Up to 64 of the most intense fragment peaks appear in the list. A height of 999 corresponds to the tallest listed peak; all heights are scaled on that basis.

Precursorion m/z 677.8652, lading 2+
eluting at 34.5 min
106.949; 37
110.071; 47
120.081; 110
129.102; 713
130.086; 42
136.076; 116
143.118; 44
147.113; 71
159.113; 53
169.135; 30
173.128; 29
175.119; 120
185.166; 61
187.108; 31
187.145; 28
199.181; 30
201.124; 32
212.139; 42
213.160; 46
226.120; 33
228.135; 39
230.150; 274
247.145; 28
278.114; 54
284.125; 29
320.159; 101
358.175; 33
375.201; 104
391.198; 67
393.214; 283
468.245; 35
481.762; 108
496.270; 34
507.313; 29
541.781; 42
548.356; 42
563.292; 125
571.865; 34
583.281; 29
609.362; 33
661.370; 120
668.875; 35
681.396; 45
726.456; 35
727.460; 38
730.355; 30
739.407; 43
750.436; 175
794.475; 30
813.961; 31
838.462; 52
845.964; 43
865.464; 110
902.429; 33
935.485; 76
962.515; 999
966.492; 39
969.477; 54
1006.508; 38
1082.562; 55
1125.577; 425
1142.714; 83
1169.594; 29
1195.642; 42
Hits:
#1 TKYPDAMLLFR (very high, 99%)
Cleavages seen: 6 of 10 | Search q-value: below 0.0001 | Protein's organism: Cellulophaga lytica | Measured neutral mass: 1353.716 Da | Residues the ladder does not order: T1-K2, A6-M7, L8-F10
Marked peaks: 962.515 y8; 1125.577 y9; 393.214 b3; 230.150 b2; 750.436 y6; 563.292 y9^2; 175.119 y1; 136.076 immonium Y; 120.081 immonium F; 865.464 y7; 481.762 y8^2; 375.201 b3-H2O; 548.356 y4; 212.139 b2-H2O; 284.125 internal-PDA

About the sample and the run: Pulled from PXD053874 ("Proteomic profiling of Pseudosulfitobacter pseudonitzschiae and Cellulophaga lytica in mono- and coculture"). The study's record names Cellulophaga lytica and Pseudosulfitobacter pseudonitzschiae. Sample details: material: cells from agar colonies; medium: RMAR agar (1.2% agar). Proteins were cut into peptides with trypsin. The instrument in this experiment was Orbitrap Exploris 480; ions were fragmented by HCD.